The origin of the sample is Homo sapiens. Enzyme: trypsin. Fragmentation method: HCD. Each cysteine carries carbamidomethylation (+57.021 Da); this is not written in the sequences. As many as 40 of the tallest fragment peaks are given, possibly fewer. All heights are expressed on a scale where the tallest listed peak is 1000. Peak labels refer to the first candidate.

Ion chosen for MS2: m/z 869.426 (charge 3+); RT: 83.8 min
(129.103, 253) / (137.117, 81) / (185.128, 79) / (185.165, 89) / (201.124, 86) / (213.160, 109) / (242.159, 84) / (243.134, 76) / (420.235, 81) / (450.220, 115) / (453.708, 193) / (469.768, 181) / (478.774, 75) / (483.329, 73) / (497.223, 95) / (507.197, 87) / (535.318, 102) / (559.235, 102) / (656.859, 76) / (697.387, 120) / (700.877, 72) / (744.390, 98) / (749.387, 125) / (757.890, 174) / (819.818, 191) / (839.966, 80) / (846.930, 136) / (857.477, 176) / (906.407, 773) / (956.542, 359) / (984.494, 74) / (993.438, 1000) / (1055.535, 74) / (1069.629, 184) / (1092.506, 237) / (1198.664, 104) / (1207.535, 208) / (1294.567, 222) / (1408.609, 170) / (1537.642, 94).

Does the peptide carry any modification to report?
No modification to report.

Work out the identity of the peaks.
129.103 → y1-H2O
185.165 → a2
201.124 → internal TV
213.160 → b2
243.134 → internal IE
420.235 → b9-H2O^2
450.220 → y4
453.708 → y8^2
469.768 → b10-H2O^2
478.774 → b10^2
483.329 → b5
497.223 → y9^2
535.318 → b11^2
656.859 → b13^2
757.890 → b15^2
857.477 → b9
906.407 → y8
956.542 → b10
993.438 → y9
1069.629 → b11
1092.506 → y10
1198.664 → b12
1207.535 → y11
1294.567 → y12
1408.609 → y13
1537.642 → y14

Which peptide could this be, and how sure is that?
IVKAAGDTTVIENSDVSPETESSEK [very strong]

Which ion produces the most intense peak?
m/z 993.438 = y9; the last 9 residues (SPETESSEK), charge 1+.

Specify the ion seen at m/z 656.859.
What appears at m/z 656.859 is b13^2, namely the first 13 residues (IVKAAGDTTVIEN), charge 2+.

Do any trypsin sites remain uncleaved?
1 left uncut: after K3.